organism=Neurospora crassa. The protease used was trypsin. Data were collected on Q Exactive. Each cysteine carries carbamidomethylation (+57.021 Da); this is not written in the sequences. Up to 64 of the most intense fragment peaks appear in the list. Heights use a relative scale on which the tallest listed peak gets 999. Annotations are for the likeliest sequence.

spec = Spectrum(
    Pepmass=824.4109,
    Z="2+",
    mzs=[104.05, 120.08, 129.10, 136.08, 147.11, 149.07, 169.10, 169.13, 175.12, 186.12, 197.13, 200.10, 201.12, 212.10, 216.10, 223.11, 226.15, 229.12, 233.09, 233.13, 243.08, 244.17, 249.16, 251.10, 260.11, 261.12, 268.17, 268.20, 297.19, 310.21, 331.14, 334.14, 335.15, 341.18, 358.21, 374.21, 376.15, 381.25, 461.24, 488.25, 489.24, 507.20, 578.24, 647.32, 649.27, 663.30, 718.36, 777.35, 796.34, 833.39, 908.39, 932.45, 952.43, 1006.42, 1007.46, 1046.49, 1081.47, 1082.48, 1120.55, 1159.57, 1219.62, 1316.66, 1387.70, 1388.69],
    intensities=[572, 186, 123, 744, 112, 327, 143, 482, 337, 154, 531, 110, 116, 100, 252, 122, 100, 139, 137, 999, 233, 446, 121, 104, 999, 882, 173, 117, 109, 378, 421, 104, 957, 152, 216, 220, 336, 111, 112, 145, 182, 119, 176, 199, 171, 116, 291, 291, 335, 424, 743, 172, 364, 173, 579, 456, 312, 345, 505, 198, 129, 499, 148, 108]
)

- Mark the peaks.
  y1+ +K (147.11), y2+ +P (244.17), y3+ +N (358.21), y6+ +GTM (647.32), y7+ +A (718.36), y8+ +D (833.39), y9+ +V (932.45), y10+ +N (1046.49), b2+ +ID (229.12), b4+ +PY (489.24), b11+ (1159.57), y1-H2O+ (129.10), y2-H2O+ (226.15), y3-NH3+ (341.18), a2+ (201.12), a4+ (461.24), internal PYI (374.21), internal DPY (376.15), internal PYIN (488.25), imm. M (104.05), imm. Y (136.08)

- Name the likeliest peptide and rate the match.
  IDPYINVDAGTMNPK
Certainty: almost certain, 99%

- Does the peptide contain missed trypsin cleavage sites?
  None.

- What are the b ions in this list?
  b2, b4 and b11.

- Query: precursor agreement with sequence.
  By calculation the m/z is 824.4060, which means an error of +6.0 ppm.